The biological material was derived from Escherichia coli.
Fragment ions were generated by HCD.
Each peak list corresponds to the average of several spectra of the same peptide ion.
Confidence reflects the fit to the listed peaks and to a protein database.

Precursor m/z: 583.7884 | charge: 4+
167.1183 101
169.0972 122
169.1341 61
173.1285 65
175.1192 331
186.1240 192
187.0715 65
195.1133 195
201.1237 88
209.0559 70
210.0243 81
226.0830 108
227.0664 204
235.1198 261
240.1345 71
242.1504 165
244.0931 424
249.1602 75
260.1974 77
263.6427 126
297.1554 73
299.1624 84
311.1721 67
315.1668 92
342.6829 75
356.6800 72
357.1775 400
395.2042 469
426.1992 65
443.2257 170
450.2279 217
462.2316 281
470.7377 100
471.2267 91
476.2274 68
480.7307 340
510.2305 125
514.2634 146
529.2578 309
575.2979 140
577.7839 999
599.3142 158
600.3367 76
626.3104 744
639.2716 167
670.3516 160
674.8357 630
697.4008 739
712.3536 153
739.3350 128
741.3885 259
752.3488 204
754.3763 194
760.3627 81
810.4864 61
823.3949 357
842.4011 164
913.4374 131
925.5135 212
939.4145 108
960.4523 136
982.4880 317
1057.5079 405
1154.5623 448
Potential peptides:
* DQGGLKQDAAPPPPHAIEDGYR	0.99
Modified residues: none; Formula: C101H154N30O34; Calculated mass: 2331.1244 Da; Explained intensity: 59%; Bond coverage: 14 of 21; Species: Escherichia coli
Fragment assignments:
  167.1183 internal PP-CO
  169.0972 internal AP
  175.1192 y1
  187.0715 internal DA
  195.1133 internal PP
  226.0830 b2-H2O
  227.0664 b2-NH3
  235.1198 internal PH
  240.1345 internal AAP
  244.0931 b2
  395.2042 y3
  443.2257 internal KQDA
  450.2279 y12 3+
  480.7307 y8 2+
  510.2305 y4
  529.2578 y9 2+
  577.7839 y10 2+
  599.3142 b6
  626.3104 y11 2+
  639.2716 y5
  674.8357 y12 2+
  823.3949 y7
  842.4011 b8
  913.4374 b9
  960.4523 y8
  1057.5079 y9
  1154.5623 y10